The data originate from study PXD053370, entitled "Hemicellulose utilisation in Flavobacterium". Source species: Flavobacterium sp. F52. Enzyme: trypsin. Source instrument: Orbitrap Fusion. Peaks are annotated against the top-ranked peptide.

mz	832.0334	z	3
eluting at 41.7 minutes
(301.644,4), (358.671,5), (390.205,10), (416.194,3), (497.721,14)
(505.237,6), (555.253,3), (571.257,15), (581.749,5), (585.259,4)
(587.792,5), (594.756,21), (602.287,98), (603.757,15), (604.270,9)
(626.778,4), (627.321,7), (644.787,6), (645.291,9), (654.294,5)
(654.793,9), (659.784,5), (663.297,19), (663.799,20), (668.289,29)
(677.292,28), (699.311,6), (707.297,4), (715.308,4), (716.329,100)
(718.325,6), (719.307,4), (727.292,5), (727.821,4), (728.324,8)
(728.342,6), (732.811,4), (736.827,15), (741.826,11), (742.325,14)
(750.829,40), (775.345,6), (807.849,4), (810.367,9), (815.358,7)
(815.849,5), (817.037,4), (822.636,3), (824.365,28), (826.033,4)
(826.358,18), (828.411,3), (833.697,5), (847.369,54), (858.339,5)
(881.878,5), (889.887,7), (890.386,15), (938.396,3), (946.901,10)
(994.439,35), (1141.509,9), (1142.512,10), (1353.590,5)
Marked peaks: 716.329 [y6]; 602.287 [y5]; 847.369 [y7]; 750.829 [b14^2]; 994.439 [y8]; 668.289 [b13-H2O^2]; 677.292 [b13^2]; 824.365 [b15^2]; 594.756 [b12-H2O^2]; 826.358 [parent-NH3^3]; 890.386 [b16^2 iso1]; 603.757 [b12^2]; 571.257 [y9^2]; 497.721 [y8^2]; 742.325 [b14-NH3^2]; 741.826 [b14-H2O^2]; 946.901 [b17^2]; 1142.512 [y9 iso1]; 390.205 [y3]; 1141.509 [y9]; 645.291 [y10^2 iso1]; 889.887 [b16^2]; 815.358 [b15-H2O^2]; 644.787 [y10^2]; 699.311 [y6-NH3]; 505.237 [y4]; 815.849 [b15-NH3^2]; 358.671 [y6^2]; 1353.590 [b13]; 301.644 [y5^2]; 826.033 [parent-H2O^3]; 715.308 [y12-NH3^2]; 585.259 [y5-NH3]; 938.396 [b17-NH3^2]
Call: ANDFGHTGFTGTFFFMNPDTNR
ID confidence: 90%
PTMs: none; Precursor mass error: -1.0 ppm; Intensity explained: 77%; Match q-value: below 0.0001; Precursor neutral mass: 2493.078 Da